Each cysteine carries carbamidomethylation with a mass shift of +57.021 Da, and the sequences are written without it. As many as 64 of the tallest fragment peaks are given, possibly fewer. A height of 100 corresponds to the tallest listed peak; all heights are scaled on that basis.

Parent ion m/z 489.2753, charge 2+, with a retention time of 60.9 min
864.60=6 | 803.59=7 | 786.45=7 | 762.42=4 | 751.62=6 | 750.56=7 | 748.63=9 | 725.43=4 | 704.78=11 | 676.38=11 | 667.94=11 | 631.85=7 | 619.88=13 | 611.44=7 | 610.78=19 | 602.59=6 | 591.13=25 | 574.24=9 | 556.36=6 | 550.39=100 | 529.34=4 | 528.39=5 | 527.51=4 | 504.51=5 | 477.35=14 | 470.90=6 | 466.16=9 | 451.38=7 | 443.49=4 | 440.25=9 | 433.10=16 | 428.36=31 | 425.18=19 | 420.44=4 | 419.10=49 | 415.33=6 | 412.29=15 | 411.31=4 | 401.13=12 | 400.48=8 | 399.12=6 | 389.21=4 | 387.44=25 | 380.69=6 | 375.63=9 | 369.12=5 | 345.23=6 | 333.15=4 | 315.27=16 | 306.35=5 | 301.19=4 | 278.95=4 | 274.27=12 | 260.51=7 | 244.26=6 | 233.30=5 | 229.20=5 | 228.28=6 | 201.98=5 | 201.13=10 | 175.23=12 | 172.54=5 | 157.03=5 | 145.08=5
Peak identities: y1 +R 175.23, y2 +V 274.27, y3 +L 387.44, y4 +Y 550.39, y7 +SNI 864.60, y7++ 433.10, b2 +(+42.01)-AS 201.13, b3 +N 315.27, b4 +I 428.36, b7 +YLV 803.59, b4-NH3 411.31, b7-NH3 786.45
First choice: (+42.01)-ASNIYLVR
Confidence: 0.99
Next best: nothing close
Mods: acetylation on the N-terminus
Elemental formula: C44H72N12O13
Monoisotopic mass: 976.5342 Da
Precursor error: +1.9 ppm
Bond coverage: 7 of 7
Residues whose order the peaks leave open: none

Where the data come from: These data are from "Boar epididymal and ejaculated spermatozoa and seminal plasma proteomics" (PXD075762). Sample organism: Sus scrofa domesticus. Sample details: strain: Pietrain; material: epididymal spermatozoa; health: mature fertile; fraction: gel band 17; extract: SDS extraction, SDS-PAGE in-gel tryptic digest. Enzymatic digestion was performed using trypsin. Peptides were fragmented with CID and the spectra were recorded on LTQ Orbitrap Velos. Low-resolution MS/MS; allow 0.5 m/z on fragment masses.